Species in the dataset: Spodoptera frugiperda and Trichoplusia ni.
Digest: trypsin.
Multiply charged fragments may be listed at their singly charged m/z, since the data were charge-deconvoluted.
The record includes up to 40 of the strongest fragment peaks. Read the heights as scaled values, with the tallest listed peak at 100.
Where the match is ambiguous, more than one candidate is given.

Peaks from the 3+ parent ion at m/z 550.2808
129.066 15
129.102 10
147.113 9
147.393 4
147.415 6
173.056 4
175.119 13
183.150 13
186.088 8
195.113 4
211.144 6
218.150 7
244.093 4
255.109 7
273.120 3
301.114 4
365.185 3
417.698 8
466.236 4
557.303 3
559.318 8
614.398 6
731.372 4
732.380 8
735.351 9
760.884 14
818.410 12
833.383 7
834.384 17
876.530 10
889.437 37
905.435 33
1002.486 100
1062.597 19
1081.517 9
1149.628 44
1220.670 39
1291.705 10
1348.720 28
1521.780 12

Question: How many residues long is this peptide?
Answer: Peptide length = 17 residues.

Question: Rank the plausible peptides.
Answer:
#1 GAGDGAASGEYVRPLTK: 99%

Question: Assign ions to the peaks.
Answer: y(1) = 147.113; y(5) = 614.398; y(7) = 876.530; y(9) = 1062.597; y(10) = 1149.628; y(11) = 1220.670; y(12) = 1291.705; y(13) = 1348.720; y(14)(2+) = 732.380; y(15)(2+) = 760.884; b(2) = 129.066; b(3) = 186.088; b(4) = 301.114; y(1)-H2O = 129.102; a(4) = 273.120; internal-AGD = 244.093

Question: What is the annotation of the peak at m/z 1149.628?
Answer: The signal at m/z 1149.628 is annotated y(10): the last 10 residues (SGEYVRPLTK), charge 1+.

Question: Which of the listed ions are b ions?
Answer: b2, b3 and b4.

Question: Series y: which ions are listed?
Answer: y1, y5, y7, y9, y10, y11, y12, y13, y14 and y15.